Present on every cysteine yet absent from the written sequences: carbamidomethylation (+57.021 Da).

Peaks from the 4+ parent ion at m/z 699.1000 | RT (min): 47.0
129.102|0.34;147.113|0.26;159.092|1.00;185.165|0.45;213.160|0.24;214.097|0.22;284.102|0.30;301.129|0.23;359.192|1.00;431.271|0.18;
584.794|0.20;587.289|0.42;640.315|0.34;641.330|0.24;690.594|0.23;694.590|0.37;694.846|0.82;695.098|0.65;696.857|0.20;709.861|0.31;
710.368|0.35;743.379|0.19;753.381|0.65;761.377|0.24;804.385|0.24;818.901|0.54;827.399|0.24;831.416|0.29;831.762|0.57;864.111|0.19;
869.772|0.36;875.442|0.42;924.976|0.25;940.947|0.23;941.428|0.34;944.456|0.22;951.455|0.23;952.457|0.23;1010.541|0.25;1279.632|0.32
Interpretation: CLDNGAKSVVLMSHLGRPDGVPMPDK [0.90]
Modified residues: only the fixed ones; Precursor error: -2.2 ppm; Bond coverage: 11 of 25; From protein: Phosphoglycerate kinase 1 (PGK1, P00558); Species: Homo sapiens; Precursor neutral mass: 2792.371 Da; Stretches of unproven order: C1-V9, G16-D19, G20-V21, P22-M23, P24-D25
Interpreted peaks: {"129.102": "y1-H2O", "147.113": "y1", "359.192": "y3", "584.794": "y11 2+", "587.289": "y5", "641.330": "y12 2+", "694.846": "prec-NH3 4+", "695.098": "prec-NH3 4+ isotope", "709.861": "y13 2+", "710.368": "y13 2+ isotope", "743.379": "y7", "753.381": "y14 2+", "818.901": "y15 2+", "875.442": "y16 2+", "924.976": "y17 2+"}

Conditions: Organism of origin: Homo sapiens. Tandem mass spectra were obtained by HCD.